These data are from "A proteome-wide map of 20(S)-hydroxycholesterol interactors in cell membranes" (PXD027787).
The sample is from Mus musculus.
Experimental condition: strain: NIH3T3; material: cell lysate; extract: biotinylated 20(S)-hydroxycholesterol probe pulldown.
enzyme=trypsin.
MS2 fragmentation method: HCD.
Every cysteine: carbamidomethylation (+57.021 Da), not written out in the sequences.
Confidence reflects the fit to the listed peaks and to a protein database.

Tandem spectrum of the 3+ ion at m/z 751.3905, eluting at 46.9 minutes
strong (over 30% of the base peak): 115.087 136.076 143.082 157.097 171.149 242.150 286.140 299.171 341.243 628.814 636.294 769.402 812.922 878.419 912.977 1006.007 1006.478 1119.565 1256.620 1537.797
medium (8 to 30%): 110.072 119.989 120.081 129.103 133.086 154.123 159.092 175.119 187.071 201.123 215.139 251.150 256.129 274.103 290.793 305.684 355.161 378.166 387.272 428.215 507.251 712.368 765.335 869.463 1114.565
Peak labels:
y11+ 1256.62
a1+ 115.09
b1+ 143.08
y10+ 1119.57
y9+ 1006.48
y15++ 812.92
y14++ 769.40
internal VGE 286.14
y11++ 628.81
b2+ 242.15
y17++ 912.98
b3+ 299.17
y19++ 1006.01
y14+ 1537.80
y8+ 878.42
internal VG 157.10
y6+ 636.29
imm H 110.07
internal GES 274.10
y5+ 507.25
internal SL 201.12
y13-NH3++ 712.37
internal SPA 256.13
internal LH 251.15
y16++ 869.46
b4+ 428.22
y7+ 765.34
internal VG-CO 129.10
y1+ 175.12
internal GE 187.07
Peptide: (+43.01)-VVGESLSPALHLQLEESTGSR
Confidence in the match: likely
Neutral mass: 2251.150 Da